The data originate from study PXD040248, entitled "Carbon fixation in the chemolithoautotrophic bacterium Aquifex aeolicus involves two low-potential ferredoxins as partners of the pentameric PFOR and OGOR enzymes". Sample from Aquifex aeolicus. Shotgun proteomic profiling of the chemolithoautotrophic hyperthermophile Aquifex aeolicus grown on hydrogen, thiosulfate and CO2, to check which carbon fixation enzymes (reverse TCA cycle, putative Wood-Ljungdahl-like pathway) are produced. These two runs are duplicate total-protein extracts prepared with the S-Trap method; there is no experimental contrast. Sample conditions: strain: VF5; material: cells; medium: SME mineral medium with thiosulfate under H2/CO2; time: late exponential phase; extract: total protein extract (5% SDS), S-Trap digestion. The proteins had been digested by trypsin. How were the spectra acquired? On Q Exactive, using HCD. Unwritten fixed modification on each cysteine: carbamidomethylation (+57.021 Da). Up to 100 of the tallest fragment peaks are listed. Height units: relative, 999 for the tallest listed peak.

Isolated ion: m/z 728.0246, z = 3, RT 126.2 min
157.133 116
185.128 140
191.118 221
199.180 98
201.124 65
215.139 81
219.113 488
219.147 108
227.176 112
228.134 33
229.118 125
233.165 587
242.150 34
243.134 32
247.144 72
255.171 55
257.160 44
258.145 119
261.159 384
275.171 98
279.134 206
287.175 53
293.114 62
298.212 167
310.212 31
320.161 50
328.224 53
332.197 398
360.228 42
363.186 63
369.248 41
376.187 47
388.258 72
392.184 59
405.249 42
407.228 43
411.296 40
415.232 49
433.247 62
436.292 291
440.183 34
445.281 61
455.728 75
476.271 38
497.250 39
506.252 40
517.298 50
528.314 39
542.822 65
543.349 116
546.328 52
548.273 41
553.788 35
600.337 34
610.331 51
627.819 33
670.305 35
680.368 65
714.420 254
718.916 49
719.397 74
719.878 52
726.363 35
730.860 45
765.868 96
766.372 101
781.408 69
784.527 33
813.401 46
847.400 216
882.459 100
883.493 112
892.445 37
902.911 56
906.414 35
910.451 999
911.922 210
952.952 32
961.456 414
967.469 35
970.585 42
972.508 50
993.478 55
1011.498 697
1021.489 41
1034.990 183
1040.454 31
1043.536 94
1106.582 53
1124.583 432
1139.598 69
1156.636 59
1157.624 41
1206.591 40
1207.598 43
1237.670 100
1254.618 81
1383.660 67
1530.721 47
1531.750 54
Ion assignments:
1011.498,y8
233.165,a2
961.456,y15(2+)
261.159,b2
847.400,y13(2+)
911.922,y14(2+)
1034.990,y16(2+)
229.118,internal VE
258.145,y2-17
219.147,internal FV-28
766.372,y12(2+) isotope
882.459,y7
275.171,y2
765.868,y12(2+)
215.139,internal EL-28
1254.618,y10
388.258,y3
247.144,internal FV
781.408,y6
1139.598,y9
1383.660,y11
201.124,internal VE-28
293.114,internal EY
392.184,internal VEY
902.911,y14-18(2+)
517.298,y4
376.187,internal FVE
1530.721,y12
257.160,y2-18
360.228,b3
506.252,y8(2+)
497.250,y8-18(2+)
242.150,internal LQ
440.183,internal EYF
627.819,y10(2+)
952.952,y15-17(2+)
243.134,internal EL
Suggested sequence: IFVEYFEDKETTYELQK (99%)
Mods: none
Elemental formula: C102H148N20O33
Calculated monoisotopic mass: 2181.0518 Da
Mass error: +0.1 ppm
Backbone bonds with an ion: 14 of 16
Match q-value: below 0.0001
Species: Aquifex aeolicus
Observed mass: 2181.052 Da
Apparently also in the isolation window: AFILTPSSYLSEK/2 at m/z 728.39, with b2 219.113, b3 332.197, y3 363.186, b4 445.281, y4 476.271, b5 546.328, y6 726.363, y7 813.401, y8 910.451, y10 1124.583, y11 1237.670